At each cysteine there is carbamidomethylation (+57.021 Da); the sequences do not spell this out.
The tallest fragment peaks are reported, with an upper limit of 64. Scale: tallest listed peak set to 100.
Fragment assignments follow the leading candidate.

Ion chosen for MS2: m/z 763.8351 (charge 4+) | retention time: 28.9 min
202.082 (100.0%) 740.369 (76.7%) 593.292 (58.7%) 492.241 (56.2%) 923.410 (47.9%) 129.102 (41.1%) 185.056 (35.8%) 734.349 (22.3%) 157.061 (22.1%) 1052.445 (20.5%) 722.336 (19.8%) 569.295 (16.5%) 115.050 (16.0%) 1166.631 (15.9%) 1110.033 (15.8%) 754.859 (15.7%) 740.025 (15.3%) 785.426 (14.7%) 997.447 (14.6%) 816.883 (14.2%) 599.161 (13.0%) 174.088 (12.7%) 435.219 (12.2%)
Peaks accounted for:
* 435.22 = y_4
* 492.24 = y_5
* 593.29 = y_6
* 722.34 = y_7
* 923.41 = y_9
* 1052.45 = y_10
* 740.03 = y_21 3+
* 202.08 = b_2
* 129.10 = y_1-H2O
* 816.88 = y_16-NH3 2+
* 185.06 = b_2-NH3
* 174.09 = a_2
* 569.30 = internal-PKVDE
Candidates:
1. SNNSDDSDPKVDEPKGDTVESNETGSNSK (probable, 90%)
PTMs: none | Molecular formula: C119H190N36O58 | Calculated mass: 3051.3025 Da | Explained intensity: 67% | Bonds covered: 8 of 28 | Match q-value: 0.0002 | Protein: Hop-interacting protein THI002 (LOC101055509, G8Z246) | Protein's organism: Solanum lycopersicum | Residues the ladder does not order: S1-N2, N3-D8, P9-V19, S21-N22, S26-K29

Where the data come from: The analysed material came from Solanum lycopersicum. Recorded for this sample: strain: Micro-Tom; material: stamens from 10 mm floral buds. The proteins had been digested by trypsin. The instrument used was Q Exactive.